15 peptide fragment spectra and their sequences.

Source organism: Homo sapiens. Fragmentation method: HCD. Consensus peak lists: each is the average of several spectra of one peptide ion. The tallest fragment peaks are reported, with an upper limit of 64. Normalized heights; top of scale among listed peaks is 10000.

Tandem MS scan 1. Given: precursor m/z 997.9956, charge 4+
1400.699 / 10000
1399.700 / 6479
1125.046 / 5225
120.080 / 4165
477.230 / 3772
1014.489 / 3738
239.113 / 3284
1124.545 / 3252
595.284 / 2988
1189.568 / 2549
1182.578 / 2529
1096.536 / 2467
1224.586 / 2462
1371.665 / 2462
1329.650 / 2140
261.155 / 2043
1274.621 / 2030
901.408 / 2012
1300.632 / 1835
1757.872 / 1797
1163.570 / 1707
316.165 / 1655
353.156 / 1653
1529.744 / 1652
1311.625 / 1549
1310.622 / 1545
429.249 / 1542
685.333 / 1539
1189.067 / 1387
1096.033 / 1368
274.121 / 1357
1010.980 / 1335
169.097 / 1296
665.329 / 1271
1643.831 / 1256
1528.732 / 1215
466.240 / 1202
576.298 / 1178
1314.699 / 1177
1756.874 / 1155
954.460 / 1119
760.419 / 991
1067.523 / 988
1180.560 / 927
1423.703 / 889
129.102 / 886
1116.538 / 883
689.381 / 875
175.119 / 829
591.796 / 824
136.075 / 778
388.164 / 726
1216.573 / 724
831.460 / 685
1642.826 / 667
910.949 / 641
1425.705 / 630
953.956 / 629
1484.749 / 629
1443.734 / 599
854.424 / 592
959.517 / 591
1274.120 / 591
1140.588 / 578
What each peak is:
  261.155 y2 +NK
  477.230 y4 +SE
  576.298 y5 +V
  689.381 y6 +L
  760.419 y7 +A
  831.460 y8 +A
  1163.570 y11 +C[Carbamidomethyl]TA
  1300.632 y12 +H
  1371.665 y13 +A
  1484.749 y14 +I
  953.956 y18 2+
  1010.980 y19 2+ +N
  1067.523 y20 2+ +L
  1096.033 y21 2+ +G
  1124.545 y22 2+ +G
  1189.067 y23 2+ +E
  1224.586 y24 2+ +A
  1274.120 y25 2+ +V
  274.121 b2 +LC[Carbamidomethyl]
  388.164 b3 +N
  685.333 b6 +PSL
  901.408 b8 +SE
  1014.489 b9 +L
  1182.578 b11 +PA
  1329.650 b12 +F
  1756.874 b34 2+
  129.102 y1-H2O
  1180.560 y23-NH3 2+
  1425.705 b13-NH3
  169.097 int(PA)
  316.165 int(PAF)
  429.249 int(LPAF)
  120.080 F immonium
  954.460 y18 2+ 13C
  1096.536 y21 2+ 13C
  1125.046 y22 2+ 13C
  1189.568 y23 2+ 13C
Proposed sequence: LC[Carbamidomethyl]NPSLSELPAFLVAEGGLNSGFMIAHC[Carbamidomethyl]TAAALVSENK - confident
Elemental formula: C174H278N46O55S3 | Theoretical neutral mass: 3987.9533 Da | Protein: Histidine ammonia-lyase (HAL, P42357)

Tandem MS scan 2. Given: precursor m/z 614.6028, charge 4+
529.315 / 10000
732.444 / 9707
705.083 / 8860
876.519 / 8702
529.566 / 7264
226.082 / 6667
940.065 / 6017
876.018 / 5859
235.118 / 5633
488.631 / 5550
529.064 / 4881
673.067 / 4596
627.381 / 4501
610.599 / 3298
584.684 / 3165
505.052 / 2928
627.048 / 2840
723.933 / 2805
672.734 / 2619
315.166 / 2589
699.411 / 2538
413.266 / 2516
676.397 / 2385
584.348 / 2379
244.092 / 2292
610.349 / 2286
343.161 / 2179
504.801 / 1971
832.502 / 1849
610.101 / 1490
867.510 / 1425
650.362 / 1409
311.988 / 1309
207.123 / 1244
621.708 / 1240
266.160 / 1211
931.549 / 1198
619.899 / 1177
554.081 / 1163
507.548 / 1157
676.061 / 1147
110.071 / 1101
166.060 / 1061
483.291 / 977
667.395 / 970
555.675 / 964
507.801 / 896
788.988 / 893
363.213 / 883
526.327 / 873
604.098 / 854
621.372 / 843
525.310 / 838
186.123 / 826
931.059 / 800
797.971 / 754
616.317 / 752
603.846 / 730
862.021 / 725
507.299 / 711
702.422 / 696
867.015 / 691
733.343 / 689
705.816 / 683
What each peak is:
  413.266 y11 3+
  732.444 y13 2+ +PE
  488.631 y13 3+
  788.988 y14 2+ +L
  526.327 y14 3+
  832.502 y15 2+ +S
  876.018 y16 2+ +S
  584.348 y16 3+
  940.065 y17 2+ +K
  627.048 y17 3+
  672.734 y18 3+ +H
  705.083 y19 3+ +P
  529.064 y19 4+
  244.092 b2 +[Acetyl]-SN
  343.161 b3 +V
  723.933 y13-NH3 2+
  867.015 y16-H2O 2+
  867.510 y16-NH3 2+
  931.059 y17-H2O 2+
  931.549 y17-NH3 2+
  226.082 b2-H2O
  315.166 a3
  610.101 p-H2O 4+
  610.349 p-NH3 4+
  207.123 int(PH-CO)
  235.118 int(PH)
  266.160 int(HK)
  363.213 int(PHK)
  650.362 int(PHKSSL)
  110.071 H immonium
  529.315 y19 4+ 13C
  529.566 y19 4+ 13C2
  584.684 y16 3+ 13C
  610.599 p-NH3 4+ 13C
  627.381 y17 3+ 13C
  673.067 y18 3+ 13C
  876.519 y16 2+ 13C
Proposed sequence: [Acetyl]-SNVPHKSSLPEGIRPGTVLRIR - fairly confident
Elemental formula: C107H183N35O31 | Theoretical neutral mass: 2454.3819 Da | Protein: Galectin-7 (LGALS7, P47929)

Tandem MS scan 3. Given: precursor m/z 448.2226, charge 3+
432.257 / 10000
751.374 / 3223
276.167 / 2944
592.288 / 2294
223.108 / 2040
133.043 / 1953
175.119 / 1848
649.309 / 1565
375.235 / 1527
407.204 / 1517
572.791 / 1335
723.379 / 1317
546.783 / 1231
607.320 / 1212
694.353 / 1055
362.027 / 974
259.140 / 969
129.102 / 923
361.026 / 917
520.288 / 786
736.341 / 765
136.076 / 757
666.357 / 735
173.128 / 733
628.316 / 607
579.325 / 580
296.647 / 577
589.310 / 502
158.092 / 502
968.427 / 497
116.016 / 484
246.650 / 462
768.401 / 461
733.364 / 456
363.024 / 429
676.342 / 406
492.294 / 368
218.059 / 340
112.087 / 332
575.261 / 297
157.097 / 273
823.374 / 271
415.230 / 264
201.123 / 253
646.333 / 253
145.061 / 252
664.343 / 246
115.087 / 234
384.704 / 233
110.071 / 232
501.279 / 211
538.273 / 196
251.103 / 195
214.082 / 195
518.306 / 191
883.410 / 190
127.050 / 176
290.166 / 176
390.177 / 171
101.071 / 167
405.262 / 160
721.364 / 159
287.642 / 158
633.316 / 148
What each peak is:
  175.119 y1 +R
  276.167 y2 +T
  375.235 y3 +V
  432.257 y4 +G
  592.288 y5 +C[Carbamidomethyl]
  296.647 y5 2+
  649.309 y6 +G
  736.341 y7 +S
  823.374 y8 +S
  546.783 y10 2+ +RI
  628.316 y11 2+ +Y
  251.103 b2 +SY
  407.204 b3 +R
  520.288 b4 +I
  607.320 b5 +S
  694.353 b6 +S
  751.374 b7 +G
  968.427 b9 +C[Carbamidomethyl]G
  158.092 y1-NH3
  259.140 y2-NH3
  415.230 y4-NH3
  575.261 y5-NH3
  287.642 y5-H2O 2+
  538.273 y10-NH3 2+
  390.177 b3-NH3
  589.310 b5-H2O
  676.342 b6-H2O
  733.364 b7-H2O
  223.108 a2
  492.294 a4
  579.325 a5
  666.357 a6
  723.379 a7
  127.050 int(SG-H2O)
  129.102 int(GV-CO)
  145.061 int(SG)
  157.097 int(GV)
  173.128 int(IS-CO)
  201.123 int(IS)
  218.059 int(GC[Carbamidomethyl])
  112.087 R-NH3 immonium
  133.043 C(cam) immonium
  136.076 Y immonium
Proposed sequence: SYRISSGC[Carbamidomethyl]GVTR - confident
Elemental formula: C54H91N19O19S | Theoretical neutral mass: 1341.6459 Da | Protein: Keratin, type II cuticular Hb5 (KRT85, P78386)

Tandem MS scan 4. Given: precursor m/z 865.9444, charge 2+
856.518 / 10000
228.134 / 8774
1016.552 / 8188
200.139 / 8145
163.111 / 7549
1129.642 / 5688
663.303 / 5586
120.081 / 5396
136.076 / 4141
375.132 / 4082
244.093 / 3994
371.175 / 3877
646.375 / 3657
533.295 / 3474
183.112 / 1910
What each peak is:
  533.295 y5
  646.375 y6 +I
  856.518 y8 +PI
  1016.552 y9 +C[Carbamidomethyl]
  1129.642 y10 +L
  228.134 b2 +NL
  200.139 a2
  244.093 int(NE)
  371.175 int(LC[Carbamidomethyl]P)
  375.132 int(NEM)
Proposed sequence: NLNEMLC[Carbamidomethyl]PIIASEVK - fairly confident
Elemental formula: C74H127N19O24S2 | Theoretical neutral mass: 1729.8743 Da | Protein: BPI fold-containing family C protein (BPIFC, Q8NFQ6)

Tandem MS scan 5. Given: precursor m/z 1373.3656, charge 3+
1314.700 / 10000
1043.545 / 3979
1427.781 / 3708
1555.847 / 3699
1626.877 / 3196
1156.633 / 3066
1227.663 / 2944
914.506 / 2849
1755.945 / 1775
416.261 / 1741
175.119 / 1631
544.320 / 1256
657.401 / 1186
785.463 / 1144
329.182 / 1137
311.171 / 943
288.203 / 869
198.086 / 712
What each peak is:
  175.119 y1 +R
  288.203 y2 +I
  416.261 y3 +Q
  544.320 y4 +Q
  657.401 y5 +L
  785.463 y6 +Q
  914.506 y7 +E
  1043.545 y8 +E
  1156.633 y9 +L
  1227.663 y10 +A
  1314.700 y11 +S
  1427.781 y12 +I
  1555.847 y13 +Q
  1626.877 y14 +A
  329.182 b3 +QSL
  198.086 b2-H2O
  311.171 b3-H2O
Proposed sequence: QSLEASLAETEGRYC[Carbamidomethyl]VQLSQIQAQISALEEQLQQIR - fairly confident
Elemental formula: C174H289N51O62S | Theoretical neutral mass: 4117.0750 Da | Protein: Keratin, type I cytoskeletal 10 (KRT10, P13645)

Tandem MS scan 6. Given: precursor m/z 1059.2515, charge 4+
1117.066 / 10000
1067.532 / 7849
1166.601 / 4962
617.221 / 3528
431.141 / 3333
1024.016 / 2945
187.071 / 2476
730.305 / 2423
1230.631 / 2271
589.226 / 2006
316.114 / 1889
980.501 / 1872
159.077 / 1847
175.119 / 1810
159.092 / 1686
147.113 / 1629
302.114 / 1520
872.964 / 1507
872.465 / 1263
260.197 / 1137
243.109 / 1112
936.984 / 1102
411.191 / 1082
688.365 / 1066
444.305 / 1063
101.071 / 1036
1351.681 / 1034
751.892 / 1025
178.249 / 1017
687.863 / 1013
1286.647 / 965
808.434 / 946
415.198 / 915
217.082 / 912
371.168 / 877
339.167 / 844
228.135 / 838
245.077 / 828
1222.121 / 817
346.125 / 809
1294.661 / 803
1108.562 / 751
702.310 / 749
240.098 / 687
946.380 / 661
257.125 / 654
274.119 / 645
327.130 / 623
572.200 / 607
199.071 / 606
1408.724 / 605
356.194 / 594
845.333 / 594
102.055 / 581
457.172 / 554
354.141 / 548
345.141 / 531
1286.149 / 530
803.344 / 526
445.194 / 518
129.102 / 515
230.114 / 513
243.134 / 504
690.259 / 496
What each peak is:
  175.119 y1 +R
  444.305 y3 +LR
  687.863 y11 2+
  751.892 y12 2+ +Q
  808.434 y13 2+ +L
  872.465 y14 2+ +Q
  936.984 y15 2+ +E
  980.501 y16 2+ +S
  1024.016 y17 2+ +S
  1067.532 y18 2+ +S
  1117.066 y19 2+ +V
  1166.601 y20 2+ +V
  1230.631 y21 2+ +Q
  1294.661 y22 2+ +Q
  1351.681 y23 2+ +N
  187.071 b2 +DA
  316.114 b3 +E
  431.141 b4 +D
  617.221 b5 +W
  730.305 b6 +L
  845.333 b7 +D
  946.380 b8 +T
  1108.562 y19-NH3 2+
  1222.121 y21-NH3 2+
  1286.149 y22-NH3 2+
  159.077 a2
  589.226 a5
  702.310 a6
  199.071 int(DT-H2O)
  217.082 int(DT)
  228.135 int(LN)
  230.114 int(TQ)
  243.109 int(NQ)
  243.134 int(EL)
  245.077 int(ED)
  257.125 int(QQ)
  274.119 int(DW-CO)
  302.114 int(DW)
  327.130 int(DTQ-H2O)
  345.141 int(DTQ)
  346.125 int(SEE)
  356.194 int(LNQ)
  371.168 int(NQQ)
  415.198 int(DWL)
  101.071 Q immonium
  102.055 E immonium
  159.092 W immonium
  688.365 y11 2+ 13C
  872.964 y14 2+ 13C
  1286.647 y22-NH3 2+ 13C
Proposed sequence: DAEDWLDTQSEELNQQVVSSSEQLQSC[Carbamidomethyl]QAEIIELRR - confident
Elemental formula: C175H281N51O69S | Theoretical neutral mass: 4232.9768 Da | Protein: Keratin, type I cuticular Ha5 (KRT35, Q92764)

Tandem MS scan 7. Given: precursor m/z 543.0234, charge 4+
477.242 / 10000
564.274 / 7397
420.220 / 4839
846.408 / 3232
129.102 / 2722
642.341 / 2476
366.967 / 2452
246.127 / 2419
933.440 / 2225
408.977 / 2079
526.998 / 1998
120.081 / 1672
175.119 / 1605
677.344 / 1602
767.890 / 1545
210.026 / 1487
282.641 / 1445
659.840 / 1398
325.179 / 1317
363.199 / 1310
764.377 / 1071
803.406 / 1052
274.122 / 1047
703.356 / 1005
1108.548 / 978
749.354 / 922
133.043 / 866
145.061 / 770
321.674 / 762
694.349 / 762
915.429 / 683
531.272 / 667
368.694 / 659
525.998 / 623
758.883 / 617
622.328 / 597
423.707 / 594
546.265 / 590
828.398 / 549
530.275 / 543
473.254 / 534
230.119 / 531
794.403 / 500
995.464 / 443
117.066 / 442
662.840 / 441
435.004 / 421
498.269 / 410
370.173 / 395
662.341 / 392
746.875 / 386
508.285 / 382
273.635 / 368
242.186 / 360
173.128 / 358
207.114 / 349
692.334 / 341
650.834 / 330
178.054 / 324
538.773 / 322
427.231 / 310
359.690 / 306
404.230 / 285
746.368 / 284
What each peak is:
  175.119 y1 +R
  363.199 y3 +ST
  420.220 y4 +G
  477.242 y5 +G
  564.274 y6 +S
  282.641 y6 2+
  692.334 y8 +GA
  749.354 y9 +G
  846.408 y10 +P
  423.707 y10 2+
  933.440 y11 +S
  531.272 y12 2+ +K
  659.840 y15 2+ +GSL
  703.356 y16 2+ +S
  746.875 y17 2+ +S
  274.122 b2 +C[Carbamidomethyl]L
  473.254 b4 +KA
  530.275 b5 +G
  677.344 b6 +F
  764.377 b7 +S
  995.464 b10 +SGS
  1108.548 b11 +L
  662.341 b13 2+ +KS
  767.890 b16 2+ +PGG
  803.406 b17 2+ +A
  230.119 y5-H2O 2+
  546.265 y6-H2O
  273.635 y6-H2O 2+
  828.398 y10-H2O
  915.429 y11-H2O
  622.328 y14-H2O 2+
  650.834 y15-H2O 2+
  694.349 y16-H2O 2+
  746.368 b7-H2O
  758.883 b16-H2O 2+
  794.403 b17-H2O 2+
  133.043 a1
  246.127 a2
  538.773 p-NH3 4+
  117.066 int(SG-CO)
  145.061 int(SG)
  242.186 int(LK)
  370.173 int(PGGAS)
  404.230 int(KAGF)
  120.081 F immonium
  662.840 b13 2+ 13C
Proposed sequence: C[Carbamidomethyl]LKAGFSSGSLKSPGGASGGSTR - confident
Elemental formula: C89H149N29O32S | Theoretical neutral mass: 2168.0644 Da | Protein: Keratin, type I cuticular Ha5 (KRT35, Q92764)

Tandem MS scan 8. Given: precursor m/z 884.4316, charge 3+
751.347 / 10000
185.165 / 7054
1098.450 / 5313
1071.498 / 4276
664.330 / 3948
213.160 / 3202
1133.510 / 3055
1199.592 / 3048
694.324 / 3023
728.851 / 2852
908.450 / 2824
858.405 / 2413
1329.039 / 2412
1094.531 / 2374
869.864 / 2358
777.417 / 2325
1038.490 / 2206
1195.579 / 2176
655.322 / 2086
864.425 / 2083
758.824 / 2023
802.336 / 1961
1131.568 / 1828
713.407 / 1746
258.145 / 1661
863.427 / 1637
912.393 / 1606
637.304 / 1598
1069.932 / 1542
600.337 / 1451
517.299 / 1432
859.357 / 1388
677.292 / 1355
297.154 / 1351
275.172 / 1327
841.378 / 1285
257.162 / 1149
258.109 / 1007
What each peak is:
  275.172 y2 +QK
  517.299 y4 +EL
  664.330 y5 +M[Oxidation]
  777.417 y6 +L
  908.450 y7 +M
  1094.531 y8 +W
  1195.579 y9 +T
  213.160 b2 +VI
  1071.498 b9
  1199.592 b10 +K
  728.851 b12 2+ +QE
  257.162 y2-H2O
  258.145 y2-NH3
  600.337 y5-CH4SO
  713.407 y6-CH4SO
  1131.568 y9-CH4SO
  655.322 b11-H2O 2+
  863.427 b14-H2O 2+
  185.165 a2
  258.109 int(QE)
Proposed sequence: VIETNRENDKQETWMLM[Oxidation]ELQK - fairly confident
Elemental formula: C112H183N31O39S2 | Theoretical neutral mass: 2650.2731 Da | Protein: Desmoplakin (DSP, P15924)

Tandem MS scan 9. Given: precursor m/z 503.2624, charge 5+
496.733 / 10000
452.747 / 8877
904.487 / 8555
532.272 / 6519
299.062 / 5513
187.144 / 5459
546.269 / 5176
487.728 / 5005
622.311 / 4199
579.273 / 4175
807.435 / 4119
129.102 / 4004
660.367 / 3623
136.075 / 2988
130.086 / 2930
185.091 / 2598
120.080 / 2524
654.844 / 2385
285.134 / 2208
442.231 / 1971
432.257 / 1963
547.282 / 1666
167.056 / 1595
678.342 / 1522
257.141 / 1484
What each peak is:
  432.257 y3 +REK
  547.282 y4 +D
  660.367 y5 +L
  807.435 y6 +F
  904.487 y7 +P
  452.747 y7 2+
  654.844 y11 2+
  285.134 b2 +HF
  622.311 b5 +SIH
  496.733 b9 2+
  546.269 b10 2+ +V
  129.102 y1-H2O
  130.086 y1-NH3
  487.728 b9-H2O 2+
  257.141 a2
  120.080 F immonium
Proposed sequence: HFSIHPDTGVITTTTPFLDREK - fairly confident
Elemental formula: C113H174N30O35 | Theoretical neutral mass: 2511.2758 Da | Protein: Desmocollin-1 (DSC1, Q08554)

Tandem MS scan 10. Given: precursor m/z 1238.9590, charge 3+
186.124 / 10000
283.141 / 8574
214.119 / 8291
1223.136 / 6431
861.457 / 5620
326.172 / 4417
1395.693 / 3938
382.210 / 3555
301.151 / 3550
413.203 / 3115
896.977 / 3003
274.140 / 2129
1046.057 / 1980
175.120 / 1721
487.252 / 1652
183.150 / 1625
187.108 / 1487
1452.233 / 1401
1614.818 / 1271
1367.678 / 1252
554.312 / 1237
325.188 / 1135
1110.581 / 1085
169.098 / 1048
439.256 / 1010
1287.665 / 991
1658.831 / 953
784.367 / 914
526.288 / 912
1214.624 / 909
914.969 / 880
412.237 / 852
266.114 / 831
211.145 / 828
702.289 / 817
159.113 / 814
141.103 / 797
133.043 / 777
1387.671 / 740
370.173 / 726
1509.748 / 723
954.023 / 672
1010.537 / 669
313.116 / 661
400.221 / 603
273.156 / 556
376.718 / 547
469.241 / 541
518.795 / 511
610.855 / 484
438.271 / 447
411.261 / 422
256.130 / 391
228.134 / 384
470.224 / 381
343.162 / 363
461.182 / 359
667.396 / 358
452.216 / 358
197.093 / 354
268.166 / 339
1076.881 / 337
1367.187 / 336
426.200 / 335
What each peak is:
  175.120 y1 +R
  376.718 y6 2+
  412.237 y7 2+ +A
  518.795 y9 2+ +NV
  554.312 y10 2+ +A
  610.855 y11 2+ +L
  667.396 y12 2+ +L
  861.457 y15 2+ +PMC[Carbamidomethyl]
  896.977 y16 2+ +A
  1010.537 y18 2+ +NI
  1046.057 y19 2+ +A
  1110.581 y20 2+ +E
  1223.136 y23 2+ +PGA
  1367.187 y25 2+ +C[Carbamidomethyl]Q
  1395.693 y26 2+ +G
  1452.233 y27 2+ +I
  1509.748 y28 2+ +D
  1614.818 y30 2+ +PI
  214.119 b2 +NV
  301.151 b3 +S
  400.221 b4 +V
  487.252 b5 +S
  1367.678 b13
  1214.624 y23-NH3 2+
  197.093 b2-NH3
  283.141 b3-H2O
  382.210 b4-H2O
  469.241 b5-H2O
  470.224 b5-NH3
  186.124 a2
  273.156 a3
  141.103 int(AP-CO)
  159.113 int(VS-CO)
  169.098 int(AP)
  183.150 int(PI-CO)
  187.108 int(VS)
  211.145 int(PI)
  228.134 int(NI)
  256.130 int(SVS-H2O)
  274.140 int(SVS)
  326.172 int(PID)
  413.203 int(SPID)
  426.200 int(PGAEA)
  439.256 int(PIDI)
  133.043 C(cam) immonium
Proposed sequence: NVSVSPIDIGC[Carbamidomethyl]QPGAEANIAPMC[Carbamidomethyl]LLANVAHANRVR - confident
Elemental formula: C156H260N50O49S3 | Theoretical neutral mass: 3713.8552 Da | Protein: Keratin, type I cuticular Ha8 (KRT38, O76015)

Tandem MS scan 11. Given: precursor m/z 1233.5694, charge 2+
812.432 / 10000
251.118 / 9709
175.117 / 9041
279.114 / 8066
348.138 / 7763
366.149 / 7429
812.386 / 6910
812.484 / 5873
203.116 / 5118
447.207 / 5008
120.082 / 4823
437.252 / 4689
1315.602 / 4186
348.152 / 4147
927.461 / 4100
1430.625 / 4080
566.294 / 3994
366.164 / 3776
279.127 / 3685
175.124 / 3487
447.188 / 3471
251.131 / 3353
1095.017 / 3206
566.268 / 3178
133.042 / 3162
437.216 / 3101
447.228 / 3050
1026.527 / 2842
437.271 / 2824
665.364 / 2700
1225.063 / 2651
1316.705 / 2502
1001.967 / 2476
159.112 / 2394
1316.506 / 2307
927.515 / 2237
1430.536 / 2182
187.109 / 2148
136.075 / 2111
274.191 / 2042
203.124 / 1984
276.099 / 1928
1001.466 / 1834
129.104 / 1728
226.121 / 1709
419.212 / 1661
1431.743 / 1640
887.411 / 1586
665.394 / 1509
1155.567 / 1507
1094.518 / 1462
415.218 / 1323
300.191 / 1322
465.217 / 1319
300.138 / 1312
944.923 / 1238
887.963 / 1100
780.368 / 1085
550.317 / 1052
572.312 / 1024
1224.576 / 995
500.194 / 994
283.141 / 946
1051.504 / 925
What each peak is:
  175.117 y1 +R
  274.191 y2 +V
  437.252 y3 +Y
  566.294 y4 +E
  665.364 y5 +V
  812.432 y6 +F
  927.461 y7 +D
  1026.527 y8 +V
  1155.567 y9 +E
  1315.602 y10 +C[Carbamidomethyl]
  1430.625 y11 +D
  887.411 y14 2+ +TNK
  944.923 y15 2+ +D
  1001.466 y16 2+ +L
  1094.518 y18 2+ +SV
  279.114 b2 +FM
  366.149 b3 +S
  465.217 b4 +V
  348.138 b3-H2O
  447.207 b4-H2O
  251.118 a2
  437.216 a4
  1224.576 p-H2O 2+
  1225.063 p-NH3 2+
  159.112 int(SV-CO)
  187.109 int(SV)
  300.191 int(SVL)
  415.218 int(SVLD)
  120.082 F immonium
  133.042 C(cam) immonium
  136.075 Y immonium
  1001.967 y16 2+ 13C
  1095.017 y18 2+ 13C
Proposed sequence: FMSVLDTNKDC[Carbamidomethyl]EVDFVEYVR - confident
Elemental formula: C108H164N26O36S2 | Theoretical neutral mass: 2465.1243 Da | Protein: Protein S100-A3 (S100A3, P33764)

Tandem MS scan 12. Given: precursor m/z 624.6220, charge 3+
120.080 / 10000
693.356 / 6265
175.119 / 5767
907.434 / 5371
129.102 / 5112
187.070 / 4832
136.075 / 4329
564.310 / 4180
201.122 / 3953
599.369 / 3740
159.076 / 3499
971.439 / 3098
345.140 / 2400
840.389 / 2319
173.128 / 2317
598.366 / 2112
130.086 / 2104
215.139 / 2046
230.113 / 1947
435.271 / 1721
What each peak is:
  175.119 y1 +R
  435.271 y3 +IF
  564.310 y4 +E
  693.356 y5 +E
  840.389 y6 +M[Oxidation]
  971.439 y7 +M
  187.070 b2 +GE
  907.434 y7-CH4SO
  159.076 a2
  173.128 int(IS-CO)
  201.122 int(IS)
  230.113 int(TQ)
  345.140 int(TQD)
  120.080 F immonium
Proposed sequence: GEISATQDVMM[Oxidation]EEIFR - fairly confident
Elemental formula: C78H126N20O29S2 | Theoretical neutral mass: 1870.8441 Da | Protein: Bleomycin hydrolase (BLMH, Q13867)

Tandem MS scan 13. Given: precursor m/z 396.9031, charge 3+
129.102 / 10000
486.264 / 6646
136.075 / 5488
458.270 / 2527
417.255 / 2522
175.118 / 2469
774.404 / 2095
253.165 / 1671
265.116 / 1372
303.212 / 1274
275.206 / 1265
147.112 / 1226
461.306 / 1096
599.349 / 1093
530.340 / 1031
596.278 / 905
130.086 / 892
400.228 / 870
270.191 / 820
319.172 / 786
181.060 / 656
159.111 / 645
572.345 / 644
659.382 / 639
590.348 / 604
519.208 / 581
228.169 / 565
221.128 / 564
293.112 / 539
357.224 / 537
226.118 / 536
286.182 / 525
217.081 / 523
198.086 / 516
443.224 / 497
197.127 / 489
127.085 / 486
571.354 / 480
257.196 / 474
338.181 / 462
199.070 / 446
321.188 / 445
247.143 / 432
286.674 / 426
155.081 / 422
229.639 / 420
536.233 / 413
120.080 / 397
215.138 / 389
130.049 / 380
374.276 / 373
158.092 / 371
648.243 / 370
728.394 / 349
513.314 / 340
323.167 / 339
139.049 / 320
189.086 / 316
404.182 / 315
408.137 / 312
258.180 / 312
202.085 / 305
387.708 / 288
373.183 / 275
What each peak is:
  147.112 y1 +K
  275.206 y2 +K
  374.276 y3 +V
  461.306 y4 +S
  590.348 y5 +E
  270.191 b2 +LR
  357.224 b3 +S
  486.264 b4 +E
  599.349 b5 +I
  728.394 b6 +E
  129.102 y1-H2O
  130.086 y1-NH3
  257.196 y2-H2O
  258.180 y2-NH3
  286.674 y5-H2O 2+
  253.165 b2-NH3
  127.085 b2-NH3 2+
  458.270 a4
  571.354 a5
  373.183 int(RSE)
Proposed sequence: LRSEIESVKK - confident
Elemental formula: C51H93N15O17 | Theoretical neutral mass: 1187.6874 Da | Protein: Keratin, type II cytoskeletal 73 (KRT73, Q86Y46)

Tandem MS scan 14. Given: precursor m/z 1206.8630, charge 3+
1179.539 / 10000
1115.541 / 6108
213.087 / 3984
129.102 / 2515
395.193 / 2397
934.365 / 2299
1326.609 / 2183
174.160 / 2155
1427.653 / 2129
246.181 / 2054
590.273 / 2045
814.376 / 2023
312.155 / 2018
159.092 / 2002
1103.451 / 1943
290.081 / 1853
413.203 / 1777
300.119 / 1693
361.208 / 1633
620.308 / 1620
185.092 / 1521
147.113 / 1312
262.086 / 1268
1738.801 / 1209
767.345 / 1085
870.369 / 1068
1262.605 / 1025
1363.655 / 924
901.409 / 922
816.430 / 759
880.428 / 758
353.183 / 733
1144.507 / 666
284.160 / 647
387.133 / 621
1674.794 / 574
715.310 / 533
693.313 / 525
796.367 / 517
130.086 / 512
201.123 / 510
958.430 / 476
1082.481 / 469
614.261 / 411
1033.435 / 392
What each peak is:
  147.113 y1 +K
  246.181 y2 +V
  361.208 y3 +D
  620.308 y5 +C[Carbamidomethyl]V
  767.345 y6 +M[Oxidation]
  880.428 y7 +L
  1082.481 y9 +SD
  1179.539 y10 +P
  590.273 y10 2+
  1326.609 y11 +F
  1427.653 y12 +T
  1738.801 y15 +PDV
  290.081 b2 +C[Carbamidomethyl]E
  387.133 b3 +P
  1103.451 b10
  129.102 y1-H2O
  130.086 y1-NH3
  816.430 y7-CH4SO
  1115.541 y10-CH4SO
  1262.605 y11-CH4SO
  1363.655 y12-CH4SO
  1674.794 y15-CH4SO
  262.086 a2
  185.092 int(SP)
  201.123 int(TV)
  213.087 int(PD)
  300.119 int(SPD)
  312.155 int(PDV)
  353.183 int(PPGT)
  413.203 int(PDVT)
  614.261 int(PPGTTC[Carbamidomethyl])
  159.092 W immonium
Proposed sequence: C[Carbamidomethyl]EPPGTTC[Carbamidomethyl]TVSGWGTTTSPDVTFPSDLM[Oxidation]C[Carbamidomethyl]VDVK - fairly confident
Elemental formula: C152H236N38O56S4 | Theoretical neutral mass: 3617.5670 Da | Protein: Kallikrein-7 (KLK7, P49862)

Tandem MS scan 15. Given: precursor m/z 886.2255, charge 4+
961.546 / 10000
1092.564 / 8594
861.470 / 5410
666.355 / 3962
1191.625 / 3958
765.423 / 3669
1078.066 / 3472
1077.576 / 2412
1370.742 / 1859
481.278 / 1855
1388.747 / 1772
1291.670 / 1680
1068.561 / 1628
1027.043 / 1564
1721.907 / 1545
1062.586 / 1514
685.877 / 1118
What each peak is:
  666.355 y6
  765.423 y7 +V
  961.546 y9 +PV
  481.278 y9 2+
  1062.586 y10 +T
  1291.670 y13 +ATG
  1388.747 y14 +P
  1721.907 b15
  861.470 b15 2+
  1027.043 b18 2+ +PSF
  1077.576 b19 2+ +T
  1370.742 y14-H2O
  685.877 y14-H2O 2+
  1068.561 b19-H2O 2+
  1078.066 b19 2+ 13C
Proposed sequence: KKRPIHLSFDVDGLDPSFTPATGTPVVGGLTYR - fairly confident
Elemental formula: C161H253N43O47 | Theoretical neutral mass: 3540.8729 Da | Protein: Arginase-1 (ARG1, P05089)